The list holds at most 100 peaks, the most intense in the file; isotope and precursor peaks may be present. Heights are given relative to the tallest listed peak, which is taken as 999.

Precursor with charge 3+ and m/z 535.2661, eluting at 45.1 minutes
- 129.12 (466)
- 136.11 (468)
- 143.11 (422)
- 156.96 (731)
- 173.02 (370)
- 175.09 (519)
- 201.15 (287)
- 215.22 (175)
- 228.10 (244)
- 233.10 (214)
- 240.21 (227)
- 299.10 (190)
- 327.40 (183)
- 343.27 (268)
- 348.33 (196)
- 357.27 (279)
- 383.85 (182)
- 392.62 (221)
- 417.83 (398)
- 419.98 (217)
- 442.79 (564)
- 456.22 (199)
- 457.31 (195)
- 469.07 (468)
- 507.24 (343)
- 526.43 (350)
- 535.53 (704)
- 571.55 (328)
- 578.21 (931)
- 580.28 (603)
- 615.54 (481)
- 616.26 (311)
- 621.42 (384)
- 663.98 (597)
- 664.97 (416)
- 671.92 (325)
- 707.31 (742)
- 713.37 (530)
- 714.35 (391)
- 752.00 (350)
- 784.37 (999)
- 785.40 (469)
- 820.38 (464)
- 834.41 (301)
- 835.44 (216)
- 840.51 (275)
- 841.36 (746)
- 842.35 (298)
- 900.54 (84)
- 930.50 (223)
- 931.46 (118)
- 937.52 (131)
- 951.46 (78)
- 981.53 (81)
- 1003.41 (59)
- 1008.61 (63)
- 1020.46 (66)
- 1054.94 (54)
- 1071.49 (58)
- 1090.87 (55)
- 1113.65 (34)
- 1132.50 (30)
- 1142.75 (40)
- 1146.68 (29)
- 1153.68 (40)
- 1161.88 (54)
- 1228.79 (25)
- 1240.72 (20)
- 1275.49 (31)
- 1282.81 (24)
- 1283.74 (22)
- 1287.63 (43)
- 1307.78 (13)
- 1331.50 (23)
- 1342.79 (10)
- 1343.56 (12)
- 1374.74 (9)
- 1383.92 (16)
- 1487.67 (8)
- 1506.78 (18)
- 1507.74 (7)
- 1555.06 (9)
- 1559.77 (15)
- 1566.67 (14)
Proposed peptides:
- ARDIQEALEACQTR, 0.99
Chemical formula: C64H110N22O24S; Calculated mass: 1602.7784 Da; Precursor mass error: -1.2 ppm; Cleavages seen: 10 of 13; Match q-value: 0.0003; Source protein: Transmembrane and coiled-coil domains protein 1 (Tmcc1, Q69ZZ6); Location: 541-554; Species: Mus musculus; Measured neutral mass: 1602.776 Da; Order taken from the database: A1-R2, C11-T13
Assignments:
m/z 175.09: y1
m/z 507.24: y4
m/z 578.21: y5
m/z 707.31: y6
m/z 820.38: y7
m/z 1020.46: y9
m/z 228.10: b2
m/z 343.27: b3
m/z 456.22: b4
m/z 713.37: b6
m/z 357.27: b6^2
m/z 784.37: b7
m/z 392.62: b7^2
m/z 1003.41: y9-NH3
m/z 348.33: b6-H2O^2
m/z 383.85: b7-H2O^2
m/z 1008.61: b9-H2O
m/z 785.40: b7 13C

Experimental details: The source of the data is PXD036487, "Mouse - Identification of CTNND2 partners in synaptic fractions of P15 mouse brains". The sample was taken from Mus musculus. Sample details: strain: Swiss; material: brain synaptic membrane fraction; time: postnatal day 15. The protein sample was treated with trypsin for digestion. Instrument: Orbitrap Fusion; fragmentation: HCD. Fragment tolerance: 0.5 m/z.